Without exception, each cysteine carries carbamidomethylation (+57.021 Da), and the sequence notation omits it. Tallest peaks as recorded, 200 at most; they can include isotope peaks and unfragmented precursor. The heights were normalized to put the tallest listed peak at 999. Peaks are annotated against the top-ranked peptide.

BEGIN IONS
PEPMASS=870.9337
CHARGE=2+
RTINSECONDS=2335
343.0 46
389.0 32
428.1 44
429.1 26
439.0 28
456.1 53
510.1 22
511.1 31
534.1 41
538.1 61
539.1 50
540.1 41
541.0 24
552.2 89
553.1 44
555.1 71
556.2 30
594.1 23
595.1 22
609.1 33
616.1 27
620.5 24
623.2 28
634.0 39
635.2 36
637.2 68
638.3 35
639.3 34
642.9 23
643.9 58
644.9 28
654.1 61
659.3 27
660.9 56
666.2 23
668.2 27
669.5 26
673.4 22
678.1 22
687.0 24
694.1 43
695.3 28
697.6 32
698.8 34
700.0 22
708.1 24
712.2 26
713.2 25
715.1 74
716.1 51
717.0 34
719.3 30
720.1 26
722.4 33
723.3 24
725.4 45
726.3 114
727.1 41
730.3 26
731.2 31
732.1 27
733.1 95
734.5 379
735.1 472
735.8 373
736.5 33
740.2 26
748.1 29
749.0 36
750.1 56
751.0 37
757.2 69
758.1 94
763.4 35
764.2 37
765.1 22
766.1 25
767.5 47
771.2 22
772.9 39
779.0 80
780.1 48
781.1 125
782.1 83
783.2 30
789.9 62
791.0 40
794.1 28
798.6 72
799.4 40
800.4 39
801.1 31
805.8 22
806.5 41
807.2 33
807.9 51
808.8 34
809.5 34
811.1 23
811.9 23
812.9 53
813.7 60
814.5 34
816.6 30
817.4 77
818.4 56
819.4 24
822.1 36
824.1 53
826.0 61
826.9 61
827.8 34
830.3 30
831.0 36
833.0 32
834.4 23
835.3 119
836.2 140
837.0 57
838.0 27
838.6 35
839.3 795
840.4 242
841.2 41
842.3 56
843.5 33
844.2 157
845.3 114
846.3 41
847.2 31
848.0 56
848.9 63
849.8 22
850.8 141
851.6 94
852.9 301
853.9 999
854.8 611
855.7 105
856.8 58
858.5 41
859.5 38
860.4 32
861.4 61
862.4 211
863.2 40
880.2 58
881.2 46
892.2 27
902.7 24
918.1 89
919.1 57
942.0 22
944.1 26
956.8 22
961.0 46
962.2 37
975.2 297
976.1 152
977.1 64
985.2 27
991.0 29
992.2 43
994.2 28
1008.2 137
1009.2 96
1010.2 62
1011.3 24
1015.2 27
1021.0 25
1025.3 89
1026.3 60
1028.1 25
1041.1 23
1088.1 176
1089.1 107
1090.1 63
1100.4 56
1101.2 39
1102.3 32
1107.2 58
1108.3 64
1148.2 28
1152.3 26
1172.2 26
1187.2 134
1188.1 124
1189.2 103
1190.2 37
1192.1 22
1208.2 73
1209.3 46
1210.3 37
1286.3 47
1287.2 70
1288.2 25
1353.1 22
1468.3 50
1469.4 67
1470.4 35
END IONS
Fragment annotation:
m/z 552.2: y5
m/z 735.1: y13++
m/z 733.1: b7
m/z 861.4: b8 +Q
Proposed sequence: SGQPYTVQTNIYANGK
Match probability: 0.95
Could also be: none close
Mods: none
Formula: C76H117N21O26
Mass error: +2.9 ppm
Matched intensity: 5%
Cleavages seen: 4 of 15
Precursor neutral mass: 1739.853 Da

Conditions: Proteins were subjected to digestion with trypsin. The technique used to fragment the peptides was CID. Fragment tolerance: 0.5 m/z.